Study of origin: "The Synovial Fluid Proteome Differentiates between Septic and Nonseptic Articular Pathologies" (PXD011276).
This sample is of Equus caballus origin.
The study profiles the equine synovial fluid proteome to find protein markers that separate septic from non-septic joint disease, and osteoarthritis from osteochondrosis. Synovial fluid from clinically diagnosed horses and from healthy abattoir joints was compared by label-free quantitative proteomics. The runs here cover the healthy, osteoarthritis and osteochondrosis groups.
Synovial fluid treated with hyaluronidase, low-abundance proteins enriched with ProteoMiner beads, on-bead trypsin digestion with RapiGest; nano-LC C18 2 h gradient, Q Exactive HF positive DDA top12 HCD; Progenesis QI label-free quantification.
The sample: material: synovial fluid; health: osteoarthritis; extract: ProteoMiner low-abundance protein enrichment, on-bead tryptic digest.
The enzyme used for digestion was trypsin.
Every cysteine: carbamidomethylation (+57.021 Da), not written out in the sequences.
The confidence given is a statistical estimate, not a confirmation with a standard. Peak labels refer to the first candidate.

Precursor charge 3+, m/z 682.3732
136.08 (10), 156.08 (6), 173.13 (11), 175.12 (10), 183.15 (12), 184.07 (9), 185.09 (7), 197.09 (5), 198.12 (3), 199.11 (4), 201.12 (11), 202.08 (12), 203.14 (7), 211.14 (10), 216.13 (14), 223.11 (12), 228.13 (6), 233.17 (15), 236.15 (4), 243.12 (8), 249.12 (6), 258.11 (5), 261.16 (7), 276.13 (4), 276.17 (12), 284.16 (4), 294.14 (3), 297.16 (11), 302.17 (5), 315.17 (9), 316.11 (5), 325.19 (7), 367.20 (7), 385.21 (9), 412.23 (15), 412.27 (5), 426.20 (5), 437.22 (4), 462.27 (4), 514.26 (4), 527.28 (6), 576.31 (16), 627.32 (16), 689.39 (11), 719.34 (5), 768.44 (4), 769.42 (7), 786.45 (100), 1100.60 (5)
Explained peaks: 175.12 = y(1) +R, 462.27 = y(4) +SLS, 576.31 = y(5) +N, 689.39 = y(6) +L, 786.45 = y(7) +P, 1100.60 = y(10) +NSL, 261.16 = b(2) +LF, 719.34 = b(6), 768.44 = y(7)-H2O, 769.42 = y(7)-NH3, 233.17 = a(2), 173.13 = internal SI-CO, 183.15 = internal LP-CO, 184.07 = internal NS-H2O, 201.12 = internal SI, 202.08 = internal NS, 211.14 = internal LP, 228.13 = internal LN, 258.11 = internal QE, 276.13 = internal FQ, 297.16 = internal NSI-H2O, 315.17 = internal NSI, 325.19 = internal PLN
Assignment: LFQENSILNSLPLNSLSR - fairly confident, 90%
Elemental formula: C90H149N25O29
Theoretical neutral mass: 2044.0953 Da
Precursor error: +1.2 ppm
Explained intensity: 61%
Bond coverage: 8 of 17
Observed mass: 2044.098 Da
Order not shown by the fragments: L1-F2, Q3-S6, N9-L11, S15-S17